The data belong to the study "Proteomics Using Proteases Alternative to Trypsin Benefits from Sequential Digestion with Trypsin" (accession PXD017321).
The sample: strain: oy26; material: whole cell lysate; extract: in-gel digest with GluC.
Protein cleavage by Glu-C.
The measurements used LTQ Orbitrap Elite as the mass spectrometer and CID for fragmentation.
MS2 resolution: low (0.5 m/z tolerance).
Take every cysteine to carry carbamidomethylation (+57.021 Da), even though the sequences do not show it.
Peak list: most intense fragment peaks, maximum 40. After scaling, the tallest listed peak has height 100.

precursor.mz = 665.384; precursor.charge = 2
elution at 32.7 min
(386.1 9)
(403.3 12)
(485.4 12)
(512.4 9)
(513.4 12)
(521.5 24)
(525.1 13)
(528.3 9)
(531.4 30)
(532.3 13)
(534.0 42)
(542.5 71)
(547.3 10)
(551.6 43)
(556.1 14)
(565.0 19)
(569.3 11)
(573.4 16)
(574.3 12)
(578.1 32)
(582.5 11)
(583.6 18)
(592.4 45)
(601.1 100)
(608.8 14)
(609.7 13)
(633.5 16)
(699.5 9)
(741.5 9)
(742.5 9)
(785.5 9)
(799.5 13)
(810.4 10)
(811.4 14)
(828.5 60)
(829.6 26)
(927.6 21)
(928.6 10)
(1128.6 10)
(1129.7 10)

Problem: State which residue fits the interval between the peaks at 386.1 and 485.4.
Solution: For a gap of 99.3, the match is valine (V), with residue mass 99.1.

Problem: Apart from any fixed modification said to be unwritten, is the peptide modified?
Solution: Negative.

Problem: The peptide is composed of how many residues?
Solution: 12 residues long.

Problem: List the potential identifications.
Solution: IASNVSARKRVE 99%

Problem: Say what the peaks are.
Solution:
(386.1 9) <b4>
(403.3 12) <y3>
(485.4 12) <b5>
(512.4 9) <?>
(513.4 12) <y4-H2O>
(521.5 24) <?>
(525.1 13) <?>
(528.3 9) <?>
(531.4 30) <y4>
(532.3 13) <y4 iso1>
(534.0 42) <?>
(542.5 71) <b10++>
(547.3 10) <?>
(551.6 43) <?>
(556.1 14) <?>
(565.0 19) <?>
(569.3 11) <?>
(573.4 16) <y10++>
(574.3 12) <?>
(578.1 32) <?>
(582.5 11) <?>
(583.6 18) <?>
(592.4 45) <?>
(601.1 100) <?>
(608.8 14) <y11++>
(609.7 13) <?>
(633.5 16) <?>
(699.5 9) <?>
(741.5 9) <y6-NH3>
(742.5 9) <?>
(785.5 9) <?>
(799.5 13) <b8>
(810.4 10) <?>
(811.4 14) <?>
(828.5 60) <y7-NH3>
(829.6 26) <y7-NH3 iso1>
(927.6 21) <b9>
(928.6 10) <b9 iso1>
(1128.6 10) <y10-NH3>
(1129.7 10) <?>